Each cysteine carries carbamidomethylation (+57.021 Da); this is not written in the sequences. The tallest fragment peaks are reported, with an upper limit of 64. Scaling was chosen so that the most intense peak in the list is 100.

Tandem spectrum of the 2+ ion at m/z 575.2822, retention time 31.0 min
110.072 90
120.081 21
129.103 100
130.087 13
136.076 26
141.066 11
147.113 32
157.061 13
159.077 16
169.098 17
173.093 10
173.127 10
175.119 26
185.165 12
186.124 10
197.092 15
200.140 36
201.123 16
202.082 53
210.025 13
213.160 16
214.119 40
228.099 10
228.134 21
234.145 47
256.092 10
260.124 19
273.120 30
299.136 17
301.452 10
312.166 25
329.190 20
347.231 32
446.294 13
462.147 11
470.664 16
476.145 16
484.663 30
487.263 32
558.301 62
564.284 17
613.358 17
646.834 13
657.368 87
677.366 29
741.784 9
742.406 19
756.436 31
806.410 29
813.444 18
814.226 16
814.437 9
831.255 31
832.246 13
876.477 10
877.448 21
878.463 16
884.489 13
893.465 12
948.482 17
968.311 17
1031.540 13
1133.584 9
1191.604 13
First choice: SNAAELEM[+15.9949]LR
Match probability: 0.99
Other possibilities: none
Elemental formula: C46H80N14O18S
Precursor error: +0.2 ppm
Cleavages seen: 6 of 9
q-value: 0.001
Taxon: Danio rerio
Order not shown by the fragments: S1-N2, E7-L9
Interpreted peaks: b2+ = 202.082; b3+ = 273.120; y5+ = 677.366; y6+ = 806.410; y1+ = 175.119; y7+ = 877.448; y6-CH4SO+ = 742.406; y7-CH4SO+ = 813.444; y4+ = 564.284; y8+ = 948.482; y8-CH4SO+ = 884.489; b3-NH3+ = 256.092

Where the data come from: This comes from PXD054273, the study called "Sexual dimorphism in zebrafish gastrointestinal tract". Origin (species): Danio rerio. Label-free proteomics of the zebrafish gastrointestinal tract to identify proteins underlying sexual dimorphism in digestion, absorption and drug metabolism. Proteins were proteolysed with trypsin. Instrument: Q Exactive HF (fragmentation by HCD).